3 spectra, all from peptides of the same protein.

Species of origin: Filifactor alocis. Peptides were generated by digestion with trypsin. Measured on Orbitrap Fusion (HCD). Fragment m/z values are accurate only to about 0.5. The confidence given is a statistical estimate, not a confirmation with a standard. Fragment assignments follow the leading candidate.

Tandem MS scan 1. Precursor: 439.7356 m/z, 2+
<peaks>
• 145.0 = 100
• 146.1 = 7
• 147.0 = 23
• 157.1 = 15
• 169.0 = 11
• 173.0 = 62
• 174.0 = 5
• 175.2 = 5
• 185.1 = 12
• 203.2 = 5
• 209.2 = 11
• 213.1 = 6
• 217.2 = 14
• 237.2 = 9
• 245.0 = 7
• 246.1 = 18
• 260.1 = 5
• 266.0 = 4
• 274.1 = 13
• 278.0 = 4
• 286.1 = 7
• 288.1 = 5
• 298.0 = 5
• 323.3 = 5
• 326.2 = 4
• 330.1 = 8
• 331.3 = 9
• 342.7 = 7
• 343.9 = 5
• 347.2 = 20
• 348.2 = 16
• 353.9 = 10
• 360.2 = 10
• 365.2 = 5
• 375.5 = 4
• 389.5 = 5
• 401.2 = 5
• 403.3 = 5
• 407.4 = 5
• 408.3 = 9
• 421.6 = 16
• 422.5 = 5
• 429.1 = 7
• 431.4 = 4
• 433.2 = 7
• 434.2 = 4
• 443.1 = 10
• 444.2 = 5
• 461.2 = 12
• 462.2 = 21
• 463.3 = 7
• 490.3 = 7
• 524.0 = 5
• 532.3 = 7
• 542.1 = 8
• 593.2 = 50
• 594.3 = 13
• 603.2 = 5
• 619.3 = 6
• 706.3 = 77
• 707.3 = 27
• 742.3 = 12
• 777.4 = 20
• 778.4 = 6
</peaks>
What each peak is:
ion	m/z
y1	147.0
y2	246.1
y3	347.2
y4	462.2
y5	593.2
y6	706.3
y6 2+	353.9
y7	777.4
b2	173.0
b3	286.1
b5	532.3
y3-NH3	330.1
a2	145.0
y4 iso1	463.3
y5 iso1	594.3
y6 iso1	707.3
y7 iso1	778.4
Top hit: TALMDTVK
Chance of being right: 99%

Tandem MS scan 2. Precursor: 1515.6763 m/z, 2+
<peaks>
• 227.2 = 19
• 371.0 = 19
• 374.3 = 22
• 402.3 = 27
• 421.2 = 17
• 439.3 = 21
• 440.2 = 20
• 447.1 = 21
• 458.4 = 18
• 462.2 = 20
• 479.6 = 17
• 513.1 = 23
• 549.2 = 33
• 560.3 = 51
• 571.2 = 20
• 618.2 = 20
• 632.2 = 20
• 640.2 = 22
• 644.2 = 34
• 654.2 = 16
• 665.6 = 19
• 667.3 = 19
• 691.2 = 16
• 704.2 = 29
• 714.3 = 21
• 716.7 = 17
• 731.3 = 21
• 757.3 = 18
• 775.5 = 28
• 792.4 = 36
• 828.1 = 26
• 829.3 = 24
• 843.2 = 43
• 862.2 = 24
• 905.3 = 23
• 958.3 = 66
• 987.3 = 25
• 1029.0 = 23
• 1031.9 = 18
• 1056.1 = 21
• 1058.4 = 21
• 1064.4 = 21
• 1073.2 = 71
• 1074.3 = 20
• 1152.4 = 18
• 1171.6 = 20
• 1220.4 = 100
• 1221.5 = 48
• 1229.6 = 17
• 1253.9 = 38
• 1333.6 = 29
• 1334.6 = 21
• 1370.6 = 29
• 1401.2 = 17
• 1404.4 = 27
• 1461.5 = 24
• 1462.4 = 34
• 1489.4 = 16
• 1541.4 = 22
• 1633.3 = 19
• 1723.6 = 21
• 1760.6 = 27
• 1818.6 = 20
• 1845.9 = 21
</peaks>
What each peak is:
ion	m/z
y3	439.3
y5	714.3
y6	843.2
y7	958.3
y8	1073.2
y9	1220.4
y10	1333.6
y11	1404.4
y12	1461.5
y15	1760.6
b2	227.2
b3	374.3
b6	704.2
b7	775.5
y3-H2O	421.2
b5-H2O	571.2
b7-H2O	757.3
b8-NH3	905.3
y8 iso1	1074.3
y9 iso1	1221.5
y10 iso1	1334.6
Top hit: ILFSQDAFGSFGALDGAIFDDEC[+57.0215]DYEK
Chance of being right: 99%

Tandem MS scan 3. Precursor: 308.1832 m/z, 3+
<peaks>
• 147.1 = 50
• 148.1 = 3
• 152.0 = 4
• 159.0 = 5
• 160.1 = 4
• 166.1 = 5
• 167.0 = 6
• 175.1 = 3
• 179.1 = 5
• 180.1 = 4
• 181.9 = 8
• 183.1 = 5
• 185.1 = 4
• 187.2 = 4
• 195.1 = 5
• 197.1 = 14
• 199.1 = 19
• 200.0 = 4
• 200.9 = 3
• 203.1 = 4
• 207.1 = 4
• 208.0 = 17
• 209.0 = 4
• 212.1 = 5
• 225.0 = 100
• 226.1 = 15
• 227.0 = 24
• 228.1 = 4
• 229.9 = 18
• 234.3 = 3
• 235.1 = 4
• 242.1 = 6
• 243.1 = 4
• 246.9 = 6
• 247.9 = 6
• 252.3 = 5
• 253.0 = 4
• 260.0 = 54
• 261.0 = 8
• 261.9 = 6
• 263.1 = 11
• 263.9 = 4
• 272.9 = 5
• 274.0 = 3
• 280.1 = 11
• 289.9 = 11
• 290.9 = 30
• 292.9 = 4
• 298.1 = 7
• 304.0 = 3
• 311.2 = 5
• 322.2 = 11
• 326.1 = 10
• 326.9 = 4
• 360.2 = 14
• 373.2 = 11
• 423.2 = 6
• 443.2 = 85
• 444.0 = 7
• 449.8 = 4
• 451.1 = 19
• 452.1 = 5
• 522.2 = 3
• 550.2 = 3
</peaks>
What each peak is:
ion	m/z
y1	147.1
y2	260.0
y3	373.2
b2	225.0
b3	322.2
b4	451.1
b5	550.2
a2	197.1
b4 iso1	452.1
Top hit: SHPEVILK
Chance of being right: 99%

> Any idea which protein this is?
Metallo-beta-lactamase domain protein (HMPREF0389_01405, D6GTG7).

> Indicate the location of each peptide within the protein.
TALMDTVK (47-54), ILFSQDAFGSFGALDGAIFDDECDYEK (162-188), SHPEVILK (233-240).

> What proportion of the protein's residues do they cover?
43 of 400 residues covered (11%).